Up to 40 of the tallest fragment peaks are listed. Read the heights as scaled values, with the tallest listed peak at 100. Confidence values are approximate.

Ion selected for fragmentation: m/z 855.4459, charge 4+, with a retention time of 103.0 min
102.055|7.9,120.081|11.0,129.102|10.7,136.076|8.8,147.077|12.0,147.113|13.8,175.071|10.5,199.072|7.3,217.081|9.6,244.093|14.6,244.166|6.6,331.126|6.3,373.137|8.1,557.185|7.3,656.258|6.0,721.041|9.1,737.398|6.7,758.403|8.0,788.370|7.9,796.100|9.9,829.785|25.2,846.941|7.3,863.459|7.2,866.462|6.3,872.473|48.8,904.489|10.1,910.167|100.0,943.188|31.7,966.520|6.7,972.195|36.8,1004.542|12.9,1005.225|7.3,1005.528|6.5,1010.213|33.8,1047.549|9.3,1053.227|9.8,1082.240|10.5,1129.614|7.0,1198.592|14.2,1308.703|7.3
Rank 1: SSSENSVLQTLLQMRAAESSVAPSREELLGTK
How sure: very likely, 90%
Runners-up: none found
Modified residues: none; Elemental formula: C142H244N42O53S; Matched intensity: 74%; Backbone bonds with an ion: 13 of 31; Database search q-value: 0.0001; Species: Mus musculus; Measured neutral mass: 3417.754 Da
Fragment annotation: 102.055 immonium E, 129.102 y1-H2O, 147.077 a2, 147.113 y1, 175.071 b2, 199.072 SE-H2O internal, 217.081 SE internal, 244.093 b3-H2O, 331.126 SEN internal, 373.137 b4-H2O, 737.398 y14++, 758.403 y21+++, 796.100 y22+++, 829.785 y23+++, 872.473 y24+++, 910.167 y25+++, 943.188 y26+++, 972.195 y27+++, 1010.213 y28+++, 1053.227 y29+++, 1082.240 y30+++, 1129.614 y10

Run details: Species: Mus musculus. Sample conditions: strain: C57BL/10J; extract: SDS lysate, MED FASP LysC and trypsin digest. Protease: trypsin. Peptides were fragmented with HCD and the spectra were recorded on Q Exactive HF.